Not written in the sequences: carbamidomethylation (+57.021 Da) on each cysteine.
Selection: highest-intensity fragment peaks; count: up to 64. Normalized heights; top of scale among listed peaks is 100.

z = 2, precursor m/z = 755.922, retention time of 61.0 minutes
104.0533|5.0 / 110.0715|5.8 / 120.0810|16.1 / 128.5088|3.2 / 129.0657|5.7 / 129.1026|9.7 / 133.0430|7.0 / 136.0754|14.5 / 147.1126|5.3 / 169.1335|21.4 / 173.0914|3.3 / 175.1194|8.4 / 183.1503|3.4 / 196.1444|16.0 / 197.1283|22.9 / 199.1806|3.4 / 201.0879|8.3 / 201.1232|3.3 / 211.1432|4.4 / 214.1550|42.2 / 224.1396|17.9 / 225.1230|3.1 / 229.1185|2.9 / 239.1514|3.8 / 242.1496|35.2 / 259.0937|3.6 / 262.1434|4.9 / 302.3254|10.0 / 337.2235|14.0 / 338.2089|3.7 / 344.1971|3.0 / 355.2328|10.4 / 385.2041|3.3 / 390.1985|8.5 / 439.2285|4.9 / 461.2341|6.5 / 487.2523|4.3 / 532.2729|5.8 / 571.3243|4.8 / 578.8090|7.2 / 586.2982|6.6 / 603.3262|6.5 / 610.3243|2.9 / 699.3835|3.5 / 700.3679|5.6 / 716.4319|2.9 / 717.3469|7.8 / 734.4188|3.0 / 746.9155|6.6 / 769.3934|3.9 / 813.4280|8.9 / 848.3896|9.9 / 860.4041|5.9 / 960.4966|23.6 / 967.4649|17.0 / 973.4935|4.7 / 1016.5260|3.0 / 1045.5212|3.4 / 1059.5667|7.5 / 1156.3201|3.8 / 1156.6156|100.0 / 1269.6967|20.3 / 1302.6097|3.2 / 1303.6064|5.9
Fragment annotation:
* 175.1194 = y(1) +R
* 439.2285 = y(3) +YT
* 586.2982 = y(4) +F
* 699.3835 = y(5) +L
* 813.4280 = y(6) +N
* 960.4966 = y(7) +F
* 1059.5667 = y(8) +V
* 1156.6156 = y(9) +P
* 578.8090 = y(9)++
* 1269.6967 = y(10) +L
* 242.1496 = b(2) +QI
* 355.2328 = b(3) +L
* 224.1396 = b(2)-H2O
* 225.1230 = b(2)-NH3
* 337.2235 = b(3)-H2O
* 338.2089 = b(3)-NH3
* 214.1550 = a(2)
* 746.9155 = precursor-H2O++
* 169.1335 = internal PV-CO
* 183.1503 = internal LP-CO
* 197.1283 = internal PV
* 211.1432 = internal LP
* 344.1971 = internal PVF
* 571.3243 = internal PVFNL
* 120.0810 = imm. F
* 136.0754 = imm. Y
Potential peptides:
  QILPVFNLFYTR	99%
Modifications: none; Elemental formula: C74H111N17O17; Calculated monoisotopic mass: 1509.8344 Da
Further peaks fit a co-eluting peptide: VRPFAECLAEEIMNAAAGADK, 3+, precursor 755.03. Ions: y(1) 147.1126, y(4) 390.1985, y(5) 461.2341, y(6) 532.2729, y(9) 848.3896, b(7) 860.4041, b(8) 973.4935, b(11) 1302.6097

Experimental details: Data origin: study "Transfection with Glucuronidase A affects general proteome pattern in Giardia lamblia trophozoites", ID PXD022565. In terms of species, the sample is from Giardia duodenalis assemblage B. The sample: strain: WBC6; material: trophozoites; genotype: wild type (untransfected); medium: modified TYI-S-33. Peptides were generated by digestion with trypsin. Mass spectrometer: Q Exactive HF. Fragmentation method: HCD.